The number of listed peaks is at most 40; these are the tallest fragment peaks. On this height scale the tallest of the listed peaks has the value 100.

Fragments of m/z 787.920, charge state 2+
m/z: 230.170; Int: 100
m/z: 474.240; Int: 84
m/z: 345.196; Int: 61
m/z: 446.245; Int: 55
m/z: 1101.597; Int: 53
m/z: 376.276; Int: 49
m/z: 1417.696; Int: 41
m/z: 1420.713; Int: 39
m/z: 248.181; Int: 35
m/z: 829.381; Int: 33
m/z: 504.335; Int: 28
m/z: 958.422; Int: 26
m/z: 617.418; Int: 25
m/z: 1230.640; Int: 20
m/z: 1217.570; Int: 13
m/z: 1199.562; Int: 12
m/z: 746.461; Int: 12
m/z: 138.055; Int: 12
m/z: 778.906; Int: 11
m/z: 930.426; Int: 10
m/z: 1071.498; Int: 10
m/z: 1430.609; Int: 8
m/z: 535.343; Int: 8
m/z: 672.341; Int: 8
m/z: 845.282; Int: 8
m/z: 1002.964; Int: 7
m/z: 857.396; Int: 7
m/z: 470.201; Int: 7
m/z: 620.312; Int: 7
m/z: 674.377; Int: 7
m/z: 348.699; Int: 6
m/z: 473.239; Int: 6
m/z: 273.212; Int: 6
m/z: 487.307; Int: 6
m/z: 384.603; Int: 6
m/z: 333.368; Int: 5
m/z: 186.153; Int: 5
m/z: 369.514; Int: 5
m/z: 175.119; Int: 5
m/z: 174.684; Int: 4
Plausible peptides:
  (tmt)-DEPEEELQK(tmt) (very high)
Molecular formula: C62[13C]8H113N13[15N]2O25
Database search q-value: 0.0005
Precursor neutral mass: 1573.825 Da
Assigned peaks: 230.170 -> whole tag, 474.240 -> b2, 345.196 -> b1, 446.245 -> a2, 1101.597 -> y7, 376.276 -> y1, 829.381 -> b5, 504.335 -> y2, 958.422 -> b6, 617.418 -> y3, 1230.640 -> y8, 1199.562 -> b8, 746.461 -> y4, 930.426 -> a6, 1071.498 -> b7, 487.307 -> y2-NH3

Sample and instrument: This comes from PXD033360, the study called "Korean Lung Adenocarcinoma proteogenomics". Derived from Homo sapiens. Sample details: material: lung tissue; clinical group: never-smoker lung adenocarcinoma without EGFR or ALK alteration; extract: tryptic peptides, high-pH reversed-phase fraction, global proteome; fraction: 21. The proteins were cleaved with trypsin. Mass spectrometer: Q Exactive. Fragmentation method: HCD.